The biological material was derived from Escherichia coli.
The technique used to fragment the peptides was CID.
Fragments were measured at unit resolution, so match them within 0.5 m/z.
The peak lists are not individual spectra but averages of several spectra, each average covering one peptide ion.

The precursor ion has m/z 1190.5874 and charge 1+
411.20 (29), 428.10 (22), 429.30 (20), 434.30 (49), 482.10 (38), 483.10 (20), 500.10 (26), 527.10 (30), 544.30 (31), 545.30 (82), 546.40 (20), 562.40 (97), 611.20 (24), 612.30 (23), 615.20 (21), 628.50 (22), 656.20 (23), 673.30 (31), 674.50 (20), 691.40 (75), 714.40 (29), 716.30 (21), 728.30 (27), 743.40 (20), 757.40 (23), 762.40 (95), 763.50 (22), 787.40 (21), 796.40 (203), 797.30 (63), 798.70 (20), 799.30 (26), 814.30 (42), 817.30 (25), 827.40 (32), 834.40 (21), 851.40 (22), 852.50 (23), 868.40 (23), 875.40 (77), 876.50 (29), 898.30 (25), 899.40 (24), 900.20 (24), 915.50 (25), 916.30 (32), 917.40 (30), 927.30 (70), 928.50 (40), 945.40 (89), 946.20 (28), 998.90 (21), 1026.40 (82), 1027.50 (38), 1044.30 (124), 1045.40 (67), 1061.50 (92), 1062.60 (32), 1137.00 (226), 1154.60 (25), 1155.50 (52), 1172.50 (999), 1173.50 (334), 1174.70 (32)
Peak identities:
parent-H2O	1172.50
b7-H2O	796.40
b9	1044.30
y5	562.40
y7	762.40
y9	1061.50
b8	945.40
y5-NH3	545.30
b9-H2O	1026.40
b9 iso1	1045.40
b7-H2O iso1	797.30
b9-H2O iso1	1027.50
y9 iso1	1062.60
y7 iso1	763.50
y5-NH3 iso1	546.40
Suggested sequence: EWLAEQGMVK [99%]
Mods: none; Matched intensity: 52%; Backbone bonds with an ion: 5 of 9; Protein's organism: Escherichia coli; Order not fixed by the main ion series: W2-L3, A4-E5, Q6-M8